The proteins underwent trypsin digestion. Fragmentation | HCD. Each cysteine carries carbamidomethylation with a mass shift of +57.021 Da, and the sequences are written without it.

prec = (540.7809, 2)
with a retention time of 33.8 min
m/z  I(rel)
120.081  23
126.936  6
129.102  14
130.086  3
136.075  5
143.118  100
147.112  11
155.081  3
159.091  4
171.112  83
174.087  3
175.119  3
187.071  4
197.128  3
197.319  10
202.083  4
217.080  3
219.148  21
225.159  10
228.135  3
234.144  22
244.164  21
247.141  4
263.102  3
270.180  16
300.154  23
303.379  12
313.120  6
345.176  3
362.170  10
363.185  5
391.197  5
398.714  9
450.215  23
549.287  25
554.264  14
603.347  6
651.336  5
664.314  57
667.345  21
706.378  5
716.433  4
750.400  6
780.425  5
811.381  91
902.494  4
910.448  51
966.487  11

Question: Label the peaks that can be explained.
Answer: 147.11 is y1 +K, 234.14 is y2 +S, 363.19 is y3 +E, 450.22 is y4 +S, 549.29 is y5 +V, 664.31 is y6 +D, 811.38 is y7 +F, 910.45 is y8 +V, 171.11 is b2 +GI, 270.18 is b3 +V, 129.10 is y1-H2O, 130.09 is y1-NH3, 345.18 is y3-H2O, 143.12 is a2, 217.08 is SE internal, 219.15 is VF-CO internal, 247.14 is VF internal, 263.10 is FD internal, 362.17 is VFD internal, 120.08 is immonium F

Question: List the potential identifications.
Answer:
#1 GIVFDVSESK (prob. 99%)

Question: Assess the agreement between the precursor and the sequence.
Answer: Error -2.4 ppm vs. calculated m/z 540.7822.

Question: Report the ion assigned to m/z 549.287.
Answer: You are looking at y5 at m/z 549.287, which corresponds to the last 5 residues (VSESK), charge 1+.

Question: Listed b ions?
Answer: b2 and b3.